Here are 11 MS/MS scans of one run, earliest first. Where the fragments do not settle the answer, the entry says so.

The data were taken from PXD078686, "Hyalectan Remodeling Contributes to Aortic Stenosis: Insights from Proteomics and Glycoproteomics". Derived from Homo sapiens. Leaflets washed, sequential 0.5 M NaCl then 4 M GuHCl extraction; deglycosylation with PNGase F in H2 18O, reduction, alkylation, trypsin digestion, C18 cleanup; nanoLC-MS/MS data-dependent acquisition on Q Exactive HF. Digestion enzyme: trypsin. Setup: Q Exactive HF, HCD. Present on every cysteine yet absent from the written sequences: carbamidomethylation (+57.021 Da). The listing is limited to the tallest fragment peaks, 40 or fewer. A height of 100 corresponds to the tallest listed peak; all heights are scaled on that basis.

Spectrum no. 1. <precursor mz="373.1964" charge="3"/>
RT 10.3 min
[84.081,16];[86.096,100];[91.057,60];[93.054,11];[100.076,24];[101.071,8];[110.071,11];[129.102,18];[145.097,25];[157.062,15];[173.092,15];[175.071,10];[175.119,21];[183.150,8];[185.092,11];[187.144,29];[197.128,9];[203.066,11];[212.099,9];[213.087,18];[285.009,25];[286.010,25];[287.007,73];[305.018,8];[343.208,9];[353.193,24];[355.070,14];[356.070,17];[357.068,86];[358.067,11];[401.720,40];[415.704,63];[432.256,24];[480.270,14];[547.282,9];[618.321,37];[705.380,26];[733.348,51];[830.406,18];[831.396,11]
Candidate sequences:
#1 SDLPPQHAPR (0.99)
Mods: none
Backbone bonds with an ion: 6 of 9
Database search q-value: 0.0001
Marked peaks:
m/z 86.096: imm. L/I
m/z 101.071: imm. Q
m/z 110.071: imm. H
m/z 175.071: a_2
m/z 175.119: y_1
m/z 203.066: b_2
m/z 343.208: y_3
m/z 353.193: y_6++
m/z 401.720: y_7++
m/z 480.270: y_4
m/z 705.380: y_6

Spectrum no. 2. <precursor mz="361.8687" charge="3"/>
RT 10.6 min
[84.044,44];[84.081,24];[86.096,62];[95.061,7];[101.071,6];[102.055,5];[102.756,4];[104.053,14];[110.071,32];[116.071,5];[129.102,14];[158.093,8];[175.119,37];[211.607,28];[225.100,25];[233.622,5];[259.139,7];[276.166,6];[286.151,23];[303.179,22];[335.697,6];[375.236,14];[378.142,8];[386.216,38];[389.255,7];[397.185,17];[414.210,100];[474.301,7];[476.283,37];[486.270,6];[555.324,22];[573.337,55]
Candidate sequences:
#1 REQPPSLTR (0.99)
Mods: none
Backbone bonds with an ion: 7 of 8
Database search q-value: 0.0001
Marked peaks:
m/z 84.044: imm. E-H2O
m/z 86.096: imm. L/I
m/z 101.071: imm. Q
m/z 102.055: imm. E
m/z 158.093: y_1-NH3
m/z 175.119: y_1
m/z 259.139: y_2-NH3
m/z 276.166: y_2
m/z 286.151: b_2
m/z 335.697: y_6++
m/z 386.216: a_3
m/z 389.255: y_3
m/z 397.185: b_3-NH3
m/z 414.210: b_3
m/z 476.283: y_4
m/z 555.324: y_5-H2O
m/z 573.337: y_5

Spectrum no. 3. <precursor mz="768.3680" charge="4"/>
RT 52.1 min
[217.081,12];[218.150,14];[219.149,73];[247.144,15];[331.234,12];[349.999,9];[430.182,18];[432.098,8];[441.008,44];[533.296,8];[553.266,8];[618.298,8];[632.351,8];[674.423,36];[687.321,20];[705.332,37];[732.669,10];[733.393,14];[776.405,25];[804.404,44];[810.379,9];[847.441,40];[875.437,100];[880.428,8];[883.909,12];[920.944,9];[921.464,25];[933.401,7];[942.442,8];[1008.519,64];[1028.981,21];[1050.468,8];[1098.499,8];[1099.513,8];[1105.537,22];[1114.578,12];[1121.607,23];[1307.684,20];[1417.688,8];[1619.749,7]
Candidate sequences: not identified

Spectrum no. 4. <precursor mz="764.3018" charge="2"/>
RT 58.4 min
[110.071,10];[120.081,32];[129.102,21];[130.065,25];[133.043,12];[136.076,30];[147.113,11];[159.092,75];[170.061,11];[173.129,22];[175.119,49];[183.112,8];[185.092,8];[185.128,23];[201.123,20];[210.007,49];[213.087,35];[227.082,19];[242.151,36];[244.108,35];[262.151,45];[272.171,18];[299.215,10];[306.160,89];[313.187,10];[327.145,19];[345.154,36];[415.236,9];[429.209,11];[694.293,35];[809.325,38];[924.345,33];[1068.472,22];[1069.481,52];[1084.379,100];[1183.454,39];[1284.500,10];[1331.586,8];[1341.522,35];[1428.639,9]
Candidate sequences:
#1 WGTVCDDSWDMR (0.99)
Mods: only the fixed ones
Backbone bonds with an ion: 9 of 11
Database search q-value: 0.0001
Marked peaks:
m/z 133.043: imm. C(cam)
m/z 159.092: imm. W
m/z 173.129: internal-TV-CO
m/z 175.119: y_1
m/z 183.112: internal-TV-H2O
m/z 201.123: internal-TV
m/z 244.108: b_2
m/z 306.160: y_2
m/z 327.145: b_3-H2O
m/z 345.154: b_3
m/z 694.293: y_5
m/z 809.325: y_6
m/z 924.345: y_7
m/z 1084.379: y_8
m/z 1183.454: y_9
m/z 1284.500: y_10
m/z 1341.522: y_11

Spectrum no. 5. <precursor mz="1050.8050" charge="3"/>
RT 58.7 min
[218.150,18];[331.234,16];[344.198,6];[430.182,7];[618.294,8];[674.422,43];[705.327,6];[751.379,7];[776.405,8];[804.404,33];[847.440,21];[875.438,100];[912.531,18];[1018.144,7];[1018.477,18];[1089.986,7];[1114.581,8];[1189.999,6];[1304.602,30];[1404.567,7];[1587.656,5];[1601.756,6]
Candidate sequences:
#1 VLDACSSEATHVVMEETSAEEAVSWQER (0.60)
Marked peaks:
m/z 618.294: y_4
m/z 705.327: y_5
m/z 804.404: y_6
m/z 875.438: y_7

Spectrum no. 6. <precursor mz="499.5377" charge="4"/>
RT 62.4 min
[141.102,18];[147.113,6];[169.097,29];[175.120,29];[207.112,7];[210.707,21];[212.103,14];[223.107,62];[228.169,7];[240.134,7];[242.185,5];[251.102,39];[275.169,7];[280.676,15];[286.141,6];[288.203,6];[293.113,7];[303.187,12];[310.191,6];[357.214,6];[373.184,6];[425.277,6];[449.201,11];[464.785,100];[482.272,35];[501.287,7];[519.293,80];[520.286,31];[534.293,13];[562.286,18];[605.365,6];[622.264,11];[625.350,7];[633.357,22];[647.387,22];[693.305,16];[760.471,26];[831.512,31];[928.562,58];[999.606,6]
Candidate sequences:
#1 VKEYILSYAPALKPFGAK (0.99)
Mods: none
Backbone bonds with an ion: 12 of 17
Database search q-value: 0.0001
Marked peaks:
m/z 141.102: internal-AP-CO
m/z 147.113: y_1
m/z 169.097: internal-AP
m/z 223.107: internal-SY-CO
m/z 228.169: b_2
m/z 240.134: internal-APA
m/z 242.185: internal-LK
m/z 251.102: internal-SY
m/z 275.169: y_3
m/z 293.113: internal-EY
m/z 310.191: y_9+++
m/z 357.214: b_3
m/z 464.785: y_9++
m/z 519.293: y_5
m/z 534.293: b_9++
m/z 605.365: a_5
m/z 625.350: y_12++
m/z 633.357: b_5
m/z 647.387: y_6
m/z 760.471: y_7
m/z 831.512: y_8
m/z 928.562: y_9
m/z 999.606: y_10

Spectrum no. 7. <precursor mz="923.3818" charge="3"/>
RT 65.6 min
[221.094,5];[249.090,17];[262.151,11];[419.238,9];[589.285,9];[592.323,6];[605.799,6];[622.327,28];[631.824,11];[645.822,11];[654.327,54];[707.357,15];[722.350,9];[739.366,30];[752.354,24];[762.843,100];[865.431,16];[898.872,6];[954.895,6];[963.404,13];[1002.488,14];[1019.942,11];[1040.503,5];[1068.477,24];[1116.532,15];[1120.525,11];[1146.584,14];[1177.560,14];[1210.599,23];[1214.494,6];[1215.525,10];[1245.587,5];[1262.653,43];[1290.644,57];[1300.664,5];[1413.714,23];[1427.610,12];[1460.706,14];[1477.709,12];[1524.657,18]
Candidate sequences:
#1 M(ox)TTGYCIECDFEENHLCGFVNR (0.90)
Mods: oxidation on M1
Backbone bonds with an ion: 10 of 21
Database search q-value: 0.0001
Marked peaks:
m/z 221.094: a_2
m/z 249.090: b_2
m/z 592.323: y_5
m/z 752.354: y_6
m/z 865.431: y_7
m/z 898.872: y_14++
m/z 954.895: y_15-NH3++
m/z 963.404: y_15++
m/z 1002.488: y_8
m/z 1019.942: y_16++
m/z 1116.532: y_9
m/z 1245.587: y_10

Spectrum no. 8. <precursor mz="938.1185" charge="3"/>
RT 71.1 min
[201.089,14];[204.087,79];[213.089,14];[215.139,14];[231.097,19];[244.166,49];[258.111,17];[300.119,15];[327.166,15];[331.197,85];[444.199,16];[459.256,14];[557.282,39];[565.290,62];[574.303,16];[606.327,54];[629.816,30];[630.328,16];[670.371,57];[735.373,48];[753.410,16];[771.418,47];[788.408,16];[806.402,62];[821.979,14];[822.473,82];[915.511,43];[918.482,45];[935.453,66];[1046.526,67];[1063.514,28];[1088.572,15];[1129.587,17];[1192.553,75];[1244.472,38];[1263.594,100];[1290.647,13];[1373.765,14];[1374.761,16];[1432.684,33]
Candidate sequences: unknown

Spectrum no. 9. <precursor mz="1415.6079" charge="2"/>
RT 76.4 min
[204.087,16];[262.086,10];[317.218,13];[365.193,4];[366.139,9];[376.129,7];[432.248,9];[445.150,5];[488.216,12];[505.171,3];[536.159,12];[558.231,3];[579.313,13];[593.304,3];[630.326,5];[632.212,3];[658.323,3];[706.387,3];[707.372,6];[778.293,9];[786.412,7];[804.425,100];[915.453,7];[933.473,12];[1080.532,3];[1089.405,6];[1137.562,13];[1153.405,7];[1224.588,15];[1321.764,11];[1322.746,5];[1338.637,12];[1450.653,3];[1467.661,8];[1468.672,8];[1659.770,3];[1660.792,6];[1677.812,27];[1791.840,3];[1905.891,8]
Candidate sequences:
#1 NM(ox)NCIEM(ox)GGNPLENSGFEPGAFDGLK (0.99)
Mods: oxidation on M2 and oxidation on M7
Backbone bonds with an ion: 18 of 25
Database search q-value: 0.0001
Marked peaks:
m/z 262.086: b_2
m/z 317.218: y_3
m/z 376.129: b_3
m/z 432.248: y_4
m/z 488.216: internal-PGAFD
m/z 536.159: b_4
m/z 579.313: y_5
m/z 632.212: b_5-NH3
m/z 707.372: y_7
m/z 778.293: b_6
m/z 786.412: y_8-H2O
m/z 804.425: y_8
m/z 915.453: y_9-H2O
m/z 933.473: y_9
m/z 1080.532: y_10
m/z 1089.405: b_10-CH4SO
m/z 1137.562: y_11
m/z 1153.405: b_10
m/z 1224.588: y_12
m/z 1338.637: y_13
m/z 1450.653: y_14-NH3
m/z 1467.661: y_14
m/z 1468.672: y_14 13C
m/z 1660.792: y_16-NH3
m/z 1677.812: y_16
m/z 1791.840: y_17
m/z 1905.891: y_19

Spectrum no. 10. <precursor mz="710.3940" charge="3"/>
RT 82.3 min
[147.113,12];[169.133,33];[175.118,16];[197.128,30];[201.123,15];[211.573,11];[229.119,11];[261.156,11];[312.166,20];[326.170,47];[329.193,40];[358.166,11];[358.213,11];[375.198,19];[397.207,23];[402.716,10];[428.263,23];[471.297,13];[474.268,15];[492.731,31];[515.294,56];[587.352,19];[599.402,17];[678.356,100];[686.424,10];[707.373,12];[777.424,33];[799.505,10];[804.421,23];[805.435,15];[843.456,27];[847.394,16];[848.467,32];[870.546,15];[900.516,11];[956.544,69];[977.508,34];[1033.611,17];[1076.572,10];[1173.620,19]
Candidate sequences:
#1 DLEKPFLLPVEAVYSVPGR (0.99)
Mods: none
Backbone bonds with an ion: 13 of 18
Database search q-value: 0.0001
Marked peaks:
m/z 169.133: internal-PV-CO
m/z 175.118: y_1
m/z 197.128: internal-PV
m/z 201.123: a_2
m/z 229.119: b_2
m/z 312.166: y_3-NH3
m/z 326.170: internal-PVE
m/z 329.193: y_3
m/z 358.166: b_3
m/z 358.213: internal-PFL
m/z 397.207: internal-PVEA
m/z 428.263: y_4
m/z 471.297: internal-PFLL
m/z 515.294: y_5
m/z 678.356: y_6
m/z 777.424: y_7
m/z 843.456: b_7
m/z 848.467: y_8
m/z 956.544: b_8
m/z 977.508: y_9
m/z 1076.572: y_10
m/z 1173.620: y_11

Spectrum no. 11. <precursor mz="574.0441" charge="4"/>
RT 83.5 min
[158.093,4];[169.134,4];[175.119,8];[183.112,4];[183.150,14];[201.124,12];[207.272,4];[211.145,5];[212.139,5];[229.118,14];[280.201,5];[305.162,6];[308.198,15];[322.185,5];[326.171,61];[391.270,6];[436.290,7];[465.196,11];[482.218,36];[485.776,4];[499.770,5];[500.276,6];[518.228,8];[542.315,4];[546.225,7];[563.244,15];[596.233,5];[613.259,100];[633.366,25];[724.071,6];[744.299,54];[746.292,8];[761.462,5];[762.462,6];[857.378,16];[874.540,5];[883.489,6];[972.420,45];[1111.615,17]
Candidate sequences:
#1 LDGNYLKPPIPLDLMMCFR (0.99)
Mods: only the fixed ones
Backbone bonds with an ion: 11 of 18
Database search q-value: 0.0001
Marked peaks:
m/z 158.093: y_1-NH3
m/z 175.119: y_1
m/z 183.150: internal-PI-CO
m/z 201.124: a_2
m/z 211.145: internal-PI
m/z 229.118: b_2
m/z 305.162: y_2-NH3
m/z 308.198: internal-PPI
m/z 322.185: y_2
m/z 326.171: internal-PLD
m/z 436.290: internal-LKPP
m/z 465.196: y_3-NH3
m/z 482.218: y_3
m/z 499.770: b_9++
m/z 546.225: b_5-NH3
m/z 563.244: b_5
m/z 596.233: y_4-NH3
m/z 613.259: y_4
m/z 744.299: y_5
m/z 857.378: y_6
m/z 972.420: y_7
m/z 1111.615: b_10